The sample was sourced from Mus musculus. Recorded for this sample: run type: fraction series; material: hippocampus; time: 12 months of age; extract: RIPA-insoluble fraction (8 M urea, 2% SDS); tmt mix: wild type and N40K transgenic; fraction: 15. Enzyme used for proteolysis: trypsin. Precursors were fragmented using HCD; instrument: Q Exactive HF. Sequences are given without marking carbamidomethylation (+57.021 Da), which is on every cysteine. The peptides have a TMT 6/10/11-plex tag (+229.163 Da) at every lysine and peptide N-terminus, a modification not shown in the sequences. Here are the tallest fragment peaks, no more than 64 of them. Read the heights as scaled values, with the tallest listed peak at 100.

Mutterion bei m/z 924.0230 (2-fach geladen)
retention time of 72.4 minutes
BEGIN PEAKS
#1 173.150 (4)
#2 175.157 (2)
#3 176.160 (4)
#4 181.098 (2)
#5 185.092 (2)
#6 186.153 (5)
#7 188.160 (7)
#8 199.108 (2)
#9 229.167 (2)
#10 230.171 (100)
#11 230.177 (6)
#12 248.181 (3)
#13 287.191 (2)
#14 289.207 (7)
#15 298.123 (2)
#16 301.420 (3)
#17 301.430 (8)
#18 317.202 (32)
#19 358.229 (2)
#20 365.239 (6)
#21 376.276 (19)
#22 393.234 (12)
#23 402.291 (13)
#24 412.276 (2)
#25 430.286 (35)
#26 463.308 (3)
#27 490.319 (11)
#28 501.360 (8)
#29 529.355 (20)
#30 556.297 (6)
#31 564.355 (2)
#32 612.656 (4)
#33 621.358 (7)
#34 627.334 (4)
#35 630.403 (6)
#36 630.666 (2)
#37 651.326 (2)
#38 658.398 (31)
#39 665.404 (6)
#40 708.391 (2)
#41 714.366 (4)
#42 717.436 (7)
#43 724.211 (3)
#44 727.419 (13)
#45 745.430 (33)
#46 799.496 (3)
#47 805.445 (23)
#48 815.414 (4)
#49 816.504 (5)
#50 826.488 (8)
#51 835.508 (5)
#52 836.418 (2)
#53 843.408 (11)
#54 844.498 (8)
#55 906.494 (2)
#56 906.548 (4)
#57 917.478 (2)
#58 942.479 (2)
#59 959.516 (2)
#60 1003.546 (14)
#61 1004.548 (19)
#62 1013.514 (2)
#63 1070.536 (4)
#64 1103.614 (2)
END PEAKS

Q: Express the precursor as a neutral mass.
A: Mass (neutral) 1846.031 Da, computed as (m/z − 1.00728) × 2.

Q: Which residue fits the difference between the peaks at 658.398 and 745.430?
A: A difference of 87.032 is observed; it matches serine (S), residue mass 87.032.

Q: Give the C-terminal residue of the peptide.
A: K = lysine.

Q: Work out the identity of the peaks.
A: 181.098 PT-H2O internal | 185.092 PS internal | 199.108 PT internal | 230.171 tag ion | 289.207 a1 | 317.202 b1 | 376.276 y1 | 402.291 a2 | 412.276 b2-H2O | 430.286 b2 | 490.319 y2 | 501.360 a3 | 529.355 b3 | 621.358 y3 | 630.403 a4 | 658.398 b4 | 708.391 y4 | 717.436 a5 | 727.419 b5-H2O | 745.430 b5 | 805.445 y5 | 816.504 a6 | 826.488 b6-H2O | 844.498 b6 | 906.494 y6 | 1003.546 y7

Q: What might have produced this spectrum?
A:
1. SLVESVPTPSMNK	0.99

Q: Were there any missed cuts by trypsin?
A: Zero.

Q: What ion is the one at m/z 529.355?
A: The annotation at m/z 529.355 is b3, which stands for the first 3 residues (SLV), charge 1+.